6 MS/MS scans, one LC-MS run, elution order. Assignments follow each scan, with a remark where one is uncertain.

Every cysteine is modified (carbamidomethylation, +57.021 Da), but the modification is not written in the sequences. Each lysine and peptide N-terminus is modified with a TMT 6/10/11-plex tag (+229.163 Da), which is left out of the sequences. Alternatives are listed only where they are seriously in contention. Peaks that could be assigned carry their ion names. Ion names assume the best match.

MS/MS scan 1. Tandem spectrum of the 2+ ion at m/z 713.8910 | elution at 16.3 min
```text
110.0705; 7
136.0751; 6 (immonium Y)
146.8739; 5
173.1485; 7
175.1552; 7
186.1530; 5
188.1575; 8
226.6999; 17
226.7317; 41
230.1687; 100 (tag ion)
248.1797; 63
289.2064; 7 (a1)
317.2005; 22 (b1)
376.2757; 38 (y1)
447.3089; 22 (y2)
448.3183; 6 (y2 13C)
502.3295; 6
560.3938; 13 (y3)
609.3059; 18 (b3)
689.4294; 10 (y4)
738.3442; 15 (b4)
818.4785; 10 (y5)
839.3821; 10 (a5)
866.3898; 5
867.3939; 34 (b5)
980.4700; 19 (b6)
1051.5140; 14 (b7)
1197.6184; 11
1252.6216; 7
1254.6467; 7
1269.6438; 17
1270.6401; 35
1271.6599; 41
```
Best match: SYEEELAK
Chance of being right: 0.99
Modified residues: only the fixed ones
Matched intensity: 54%
Source protein: Maltose/maltodextrin-binding periplasmic protein (malE, P0AEX9)
Position in protein: 332-339

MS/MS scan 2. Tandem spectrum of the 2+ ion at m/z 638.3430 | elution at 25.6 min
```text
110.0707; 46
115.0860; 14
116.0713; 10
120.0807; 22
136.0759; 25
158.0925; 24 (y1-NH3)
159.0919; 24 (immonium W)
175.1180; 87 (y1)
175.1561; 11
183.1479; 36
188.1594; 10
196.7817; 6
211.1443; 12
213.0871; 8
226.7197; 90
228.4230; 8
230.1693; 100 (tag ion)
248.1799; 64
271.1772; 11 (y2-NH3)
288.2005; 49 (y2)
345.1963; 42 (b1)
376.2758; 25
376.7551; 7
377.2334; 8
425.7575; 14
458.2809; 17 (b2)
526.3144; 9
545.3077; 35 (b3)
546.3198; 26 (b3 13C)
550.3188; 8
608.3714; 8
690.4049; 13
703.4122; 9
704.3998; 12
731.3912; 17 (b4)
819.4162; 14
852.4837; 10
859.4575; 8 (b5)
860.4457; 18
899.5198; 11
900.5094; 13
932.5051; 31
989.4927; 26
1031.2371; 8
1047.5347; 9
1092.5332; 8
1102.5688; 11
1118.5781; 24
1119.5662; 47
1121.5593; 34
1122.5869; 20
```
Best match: DISWQELR
Chance of being right: 0.99
Modified residues: only the fixed ones
Matched intensity: 37%

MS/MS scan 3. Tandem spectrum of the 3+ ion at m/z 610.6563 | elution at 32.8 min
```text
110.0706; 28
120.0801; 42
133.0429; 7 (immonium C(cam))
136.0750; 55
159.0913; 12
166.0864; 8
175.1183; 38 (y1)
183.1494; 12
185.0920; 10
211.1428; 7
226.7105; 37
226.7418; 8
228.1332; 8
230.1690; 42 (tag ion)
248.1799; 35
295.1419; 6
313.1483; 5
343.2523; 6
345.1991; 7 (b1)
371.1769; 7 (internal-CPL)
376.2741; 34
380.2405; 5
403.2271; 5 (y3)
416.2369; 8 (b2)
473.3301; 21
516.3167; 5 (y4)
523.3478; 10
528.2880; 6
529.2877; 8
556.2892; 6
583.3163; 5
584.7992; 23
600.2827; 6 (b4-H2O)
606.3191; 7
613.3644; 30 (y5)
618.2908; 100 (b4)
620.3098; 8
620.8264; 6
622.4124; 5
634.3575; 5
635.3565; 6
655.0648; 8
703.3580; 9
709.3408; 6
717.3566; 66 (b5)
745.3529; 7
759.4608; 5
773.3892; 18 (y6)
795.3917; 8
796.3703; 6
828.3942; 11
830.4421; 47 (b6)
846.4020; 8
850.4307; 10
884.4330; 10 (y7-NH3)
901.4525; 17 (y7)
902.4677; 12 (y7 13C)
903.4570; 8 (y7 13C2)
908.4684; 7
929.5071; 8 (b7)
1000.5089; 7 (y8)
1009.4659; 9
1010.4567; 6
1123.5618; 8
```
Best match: DASDVLVQCPLLDR
Chance of being right: 0.99
Modified residues: only the fixed ones
Matched intensity: 45%

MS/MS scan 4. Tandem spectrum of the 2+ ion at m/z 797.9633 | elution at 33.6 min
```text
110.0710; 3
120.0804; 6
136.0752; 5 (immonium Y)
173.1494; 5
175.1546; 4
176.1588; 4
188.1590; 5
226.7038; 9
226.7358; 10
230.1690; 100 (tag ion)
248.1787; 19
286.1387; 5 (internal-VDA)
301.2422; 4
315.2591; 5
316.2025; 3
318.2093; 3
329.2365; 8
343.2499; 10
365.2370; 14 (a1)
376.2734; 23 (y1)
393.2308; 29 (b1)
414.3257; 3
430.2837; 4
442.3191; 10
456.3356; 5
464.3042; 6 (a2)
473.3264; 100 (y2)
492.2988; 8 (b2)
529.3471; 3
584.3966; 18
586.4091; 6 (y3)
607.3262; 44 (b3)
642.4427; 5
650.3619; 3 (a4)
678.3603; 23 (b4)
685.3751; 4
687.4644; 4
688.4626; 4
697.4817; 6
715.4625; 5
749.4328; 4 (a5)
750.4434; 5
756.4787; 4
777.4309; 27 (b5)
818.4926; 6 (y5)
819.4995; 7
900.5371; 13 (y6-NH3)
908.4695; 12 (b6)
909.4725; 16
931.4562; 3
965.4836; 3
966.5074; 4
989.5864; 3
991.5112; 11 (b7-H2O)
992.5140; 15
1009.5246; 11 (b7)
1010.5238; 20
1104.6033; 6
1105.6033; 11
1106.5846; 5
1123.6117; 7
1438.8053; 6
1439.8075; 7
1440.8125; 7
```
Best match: YVDAVMTIPK
Chance of being right: 0.99
Modified residues: only the fixed ones
Matched intensity: 60%

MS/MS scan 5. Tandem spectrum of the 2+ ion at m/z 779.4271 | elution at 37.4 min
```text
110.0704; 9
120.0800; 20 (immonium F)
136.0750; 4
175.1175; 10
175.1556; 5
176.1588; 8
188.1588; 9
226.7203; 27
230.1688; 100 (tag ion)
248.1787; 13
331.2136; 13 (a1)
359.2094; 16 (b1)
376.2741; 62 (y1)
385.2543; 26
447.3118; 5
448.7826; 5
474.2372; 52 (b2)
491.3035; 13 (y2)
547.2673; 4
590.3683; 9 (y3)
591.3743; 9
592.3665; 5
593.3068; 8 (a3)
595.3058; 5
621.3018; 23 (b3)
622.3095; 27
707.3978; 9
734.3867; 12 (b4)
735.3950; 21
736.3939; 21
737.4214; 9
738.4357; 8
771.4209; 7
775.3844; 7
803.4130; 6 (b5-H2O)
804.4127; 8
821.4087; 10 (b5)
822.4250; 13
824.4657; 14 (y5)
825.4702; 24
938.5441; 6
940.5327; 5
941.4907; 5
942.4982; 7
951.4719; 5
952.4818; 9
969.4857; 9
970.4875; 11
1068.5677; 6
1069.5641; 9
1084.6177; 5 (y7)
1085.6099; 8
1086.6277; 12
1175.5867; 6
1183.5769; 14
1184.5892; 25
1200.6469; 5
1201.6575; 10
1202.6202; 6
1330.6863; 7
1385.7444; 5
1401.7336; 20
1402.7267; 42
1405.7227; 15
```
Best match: EDFISFVDK
Chance of being right: 0.99
Modified residues: only the fixed ones
Matched intensity: 40%
Apparently also in the isolation window: MDAIDSVVDPLR, 2+, precursor 780.41. Ions: y1 175.1175, y3 385.2543, b3 547.2673, b5 775.3844, b9 1175.5867

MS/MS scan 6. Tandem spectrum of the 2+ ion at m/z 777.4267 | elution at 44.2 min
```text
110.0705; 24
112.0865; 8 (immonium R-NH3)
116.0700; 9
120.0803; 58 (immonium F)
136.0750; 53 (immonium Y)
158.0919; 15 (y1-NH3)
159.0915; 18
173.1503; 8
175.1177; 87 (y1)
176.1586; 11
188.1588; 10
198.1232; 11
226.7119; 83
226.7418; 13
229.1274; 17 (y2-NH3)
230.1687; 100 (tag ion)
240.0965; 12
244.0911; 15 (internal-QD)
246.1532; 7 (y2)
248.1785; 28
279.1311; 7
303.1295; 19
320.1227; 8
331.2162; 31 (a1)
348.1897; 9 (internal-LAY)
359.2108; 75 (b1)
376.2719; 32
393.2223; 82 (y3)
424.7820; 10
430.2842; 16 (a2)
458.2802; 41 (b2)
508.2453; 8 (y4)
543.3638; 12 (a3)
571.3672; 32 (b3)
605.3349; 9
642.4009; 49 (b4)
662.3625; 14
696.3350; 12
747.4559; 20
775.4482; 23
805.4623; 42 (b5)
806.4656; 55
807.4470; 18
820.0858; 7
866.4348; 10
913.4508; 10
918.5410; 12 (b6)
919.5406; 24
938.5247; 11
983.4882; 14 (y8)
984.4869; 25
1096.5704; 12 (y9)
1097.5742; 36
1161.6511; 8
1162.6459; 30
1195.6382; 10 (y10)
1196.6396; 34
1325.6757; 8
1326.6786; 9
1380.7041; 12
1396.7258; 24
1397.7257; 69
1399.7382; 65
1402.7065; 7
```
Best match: EVLAYIQDFAR
Chance of being right: 0.65
Alternative assignments: EVLAYLQDFAR [0.30]

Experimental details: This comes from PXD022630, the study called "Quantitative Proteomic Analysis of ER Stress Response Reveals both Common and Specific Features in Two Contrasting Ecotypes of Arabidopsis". organism=Arabidopsis thaliana. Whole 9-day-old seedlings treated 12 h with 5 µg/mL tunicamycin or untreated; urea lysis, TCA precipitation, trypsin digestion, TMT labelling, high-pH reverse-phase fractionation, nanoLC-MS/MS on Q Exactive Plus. Experimental condition: material: whole seedlings. Enzyme: trypsin. Ion dissociation was performed by HCD.